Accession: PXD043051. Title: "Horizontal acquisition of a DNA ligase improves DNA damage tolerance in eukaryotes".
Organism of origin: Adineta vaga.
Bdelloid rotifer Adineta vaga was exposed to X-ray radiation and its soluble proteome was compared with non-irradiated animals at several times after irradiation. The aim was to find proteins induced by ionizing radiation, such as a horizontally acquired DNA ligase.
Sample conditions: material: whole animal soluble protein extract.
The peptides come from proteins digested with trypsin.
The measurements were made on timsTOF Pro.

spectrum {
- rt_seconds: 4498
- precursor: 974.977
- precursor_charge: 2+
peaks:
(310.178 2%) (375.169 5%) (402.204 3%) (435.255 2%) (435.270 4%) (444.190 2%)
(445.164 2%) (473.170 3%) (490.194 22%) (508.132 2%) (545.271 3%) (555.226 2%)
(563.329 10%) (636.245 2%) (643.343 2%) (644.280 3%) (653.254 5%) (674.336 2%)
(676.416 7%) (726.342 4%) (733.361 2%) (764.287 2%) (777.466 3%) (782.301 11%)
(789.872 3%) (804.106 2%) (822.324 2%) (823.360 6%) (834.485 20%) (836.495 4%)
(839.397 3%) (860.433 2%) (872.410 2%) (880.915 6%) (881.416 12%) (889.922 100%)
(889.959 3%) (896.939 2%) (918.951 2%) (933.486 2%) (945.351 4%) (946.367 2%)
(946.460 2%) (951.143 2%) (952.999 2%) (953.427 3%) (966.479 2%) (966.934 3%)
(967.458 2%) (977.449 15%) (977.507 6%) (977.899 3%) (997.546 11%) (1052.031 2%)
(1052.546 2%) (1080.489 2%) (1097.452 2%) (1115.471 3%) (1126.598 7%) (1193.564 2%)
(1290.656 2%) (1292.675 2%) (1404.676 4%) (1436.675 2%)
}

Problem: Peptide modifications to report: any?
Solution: No, none.

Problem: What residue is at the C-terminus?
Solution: R, arginine.

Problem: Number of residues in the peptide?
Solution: 16 residues.

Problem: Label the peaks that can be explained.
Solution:
y14^2+ 889.922
int PNYD 490.194
y7 834.485
y14-NH3^2+ 881.416
y8 997.546
int PNYDYE 782.301
y4 563.329
y9 1126.598
y5 676.416
b7 823.360
y14-H2O^2+ 880.915
int PNY 375.169
int PNYDY 653.254
y11 1404.676
y3 435.270
y6 777.466
b9 1115.471
b5 545.271
y15^2+ 946.460
b9-H2O 1097.452

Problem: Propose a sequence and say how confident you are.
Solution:
* GIPNYDYEYGTLQFIR [high]

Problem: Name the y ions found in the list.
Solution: y3, y4, y5, y6, y7, y8, y9, y11, y14 and y15.

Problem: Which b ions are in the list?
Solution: b5, b7 and b9.

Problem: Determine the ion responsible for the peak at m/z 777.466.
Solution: The peak at m/z 777.466 is the ion y6, which here means the last 6 residues (TLQFIR), charge 1+.

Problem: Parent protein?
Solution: Ubiquitin fusion degradaton protein (BJG266_LOCUS6605, A0A813R9H4, Adineta steineri), residues 280 to 295 (other genes whose proteins hold it: 3).